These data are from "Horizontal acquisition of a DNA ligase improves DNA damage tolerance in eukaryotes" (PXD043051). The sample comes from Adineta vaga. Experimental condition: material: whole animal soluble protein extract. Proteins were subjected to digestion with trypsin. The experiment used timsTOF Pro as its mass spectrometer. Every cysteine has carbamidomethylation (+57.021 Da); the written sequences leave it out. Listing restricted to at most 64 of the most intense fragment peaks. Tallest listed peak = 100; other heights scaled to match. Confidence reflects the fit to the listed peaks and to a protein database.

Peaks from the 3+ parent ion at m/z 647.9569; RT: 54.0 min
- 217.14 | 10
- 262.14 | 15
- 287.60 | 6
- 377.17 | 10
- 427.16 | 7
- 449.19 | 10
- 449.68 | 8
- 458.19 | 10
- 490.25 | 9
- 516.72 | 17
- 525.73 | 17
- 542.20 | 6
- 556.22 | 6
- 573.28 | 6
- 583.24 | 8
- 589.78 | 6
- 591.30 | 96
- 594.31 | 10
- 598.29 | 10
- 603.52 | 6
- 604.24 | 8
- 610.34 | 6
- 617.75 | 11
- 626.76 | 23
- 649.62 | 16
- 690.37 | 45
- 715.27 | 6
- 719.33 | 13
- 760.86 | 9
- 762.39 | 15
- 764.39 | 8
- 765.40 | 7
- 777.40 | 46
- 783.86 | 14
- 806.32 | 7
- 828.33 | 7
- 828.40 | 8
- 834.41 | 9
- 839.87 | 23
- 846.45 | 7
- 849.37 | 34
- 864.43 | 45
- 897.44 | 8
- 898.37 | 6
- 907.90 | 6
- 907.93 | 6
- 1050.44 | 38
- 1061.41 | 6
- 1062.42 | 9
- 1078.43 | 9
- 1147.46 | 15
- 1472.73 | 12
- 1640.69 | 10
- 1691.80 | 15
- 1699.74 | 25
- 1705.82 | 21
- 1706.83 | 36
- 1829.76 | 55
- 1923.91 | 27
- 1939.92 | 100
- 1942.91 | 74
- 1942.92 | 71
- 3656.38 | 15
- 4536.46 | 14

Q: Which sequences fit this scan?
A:
1) LMEMHGESYSSVTVDEK (98%)

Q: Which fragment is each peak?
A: 490.25 [y4], 591.30 [y5], 690.37 [y6], 777.40 [y7], 864.43 [y8], 719.33 [y13^2+], 849.37 [y15^2+], 828.33 [b7], 458.19 [b8^2+], 1078.43 [b9], 583.24 [b10^2+], 626.76 [b11^2+], 898.37 [b16^2+], 573.28 [y5-18], 449.19 [b8-18^2+], 1147.46 [b10-18], 617.75 [b11-18^2+], 217.14 [a2], 1050.44 [a9]

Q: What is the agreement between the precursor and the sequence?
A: The calculated m/z is 647.9571, so the error is -0.4 ppm.

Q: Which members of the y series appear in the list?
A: y4, y5, y6, y7, y8, y13 and y15.

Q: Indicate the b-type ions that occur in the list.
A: b7, b8, b9, b10, b11 and b16.

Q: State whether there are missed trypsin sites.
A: None.